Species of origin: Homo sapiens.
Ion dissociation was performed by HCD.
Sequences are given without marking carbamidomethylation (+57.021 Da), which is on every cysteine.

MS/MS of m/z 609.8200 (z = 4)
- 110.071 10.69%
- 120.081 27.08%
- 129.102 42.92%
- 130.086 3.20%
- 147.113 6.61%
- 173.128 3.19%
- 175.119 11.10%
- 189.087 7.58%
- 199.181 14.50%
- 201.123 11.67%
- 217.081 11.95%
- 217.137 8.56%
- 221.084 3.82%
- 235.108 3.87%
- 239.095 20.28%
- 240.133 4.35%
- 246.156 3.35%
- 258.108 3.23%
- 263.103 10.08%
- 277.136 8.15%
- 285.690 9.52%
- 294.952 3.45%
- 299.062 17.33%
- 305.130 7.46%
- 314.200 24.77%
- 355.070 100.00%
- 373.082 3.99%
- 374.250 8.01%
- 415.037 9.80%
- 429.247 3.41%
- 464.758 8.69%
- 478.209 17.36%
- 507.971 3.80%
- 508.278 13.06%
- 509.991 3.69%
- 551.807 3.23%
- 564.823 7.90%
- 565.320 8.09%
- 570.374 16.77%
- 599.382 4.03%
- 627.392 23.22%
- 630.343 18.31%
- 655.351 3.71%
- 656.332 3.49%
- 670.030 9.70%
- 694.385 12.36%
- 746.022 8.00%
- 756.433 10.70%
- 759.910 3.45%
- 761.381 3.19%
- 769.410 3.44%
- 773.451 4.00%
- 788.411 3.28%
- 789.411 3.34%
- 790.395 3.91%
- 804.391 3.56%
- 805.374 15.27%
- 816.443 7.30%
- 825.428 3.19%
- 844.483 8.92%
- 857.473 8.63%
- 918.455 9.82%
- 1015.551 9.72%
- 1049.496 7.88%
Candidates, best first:
1. SEEKSLMIMKMISATEGPVKAR, 99%
Modified residues: none
Molecular formula: C103H182N28O33S3
Monoisotopic mass: 2435.2586 Da
Intensity explained: 40%
Cleavages seen: 15 of 21
Source protein: MTOR-associated protein MEAK7 (MEAK7, Q6P9B6)
Residues: 103-124
Taxon: Homo sapiens
Measured neutral mass: 2435.251 Da
Marked peaks:
y6++	314.200
y6	627.392
y12++	630.343
y5	570.374
b7	805.374
y10++	508.278
y13++	694.385
b2	217.081
y1	175.119
y7	756.433
b8	918.455
y10	1015.551
y5++	285.690
y9++	464.758
y8	857.473
y11++ isotope	565.320
y3	374.250
y11++	564.823
b9	1049.496
a2	189.087
y15++	816.443
b14++	790.395
b6-H2O	656.332
y14++	759.910
y8++	429.247
y2	246.156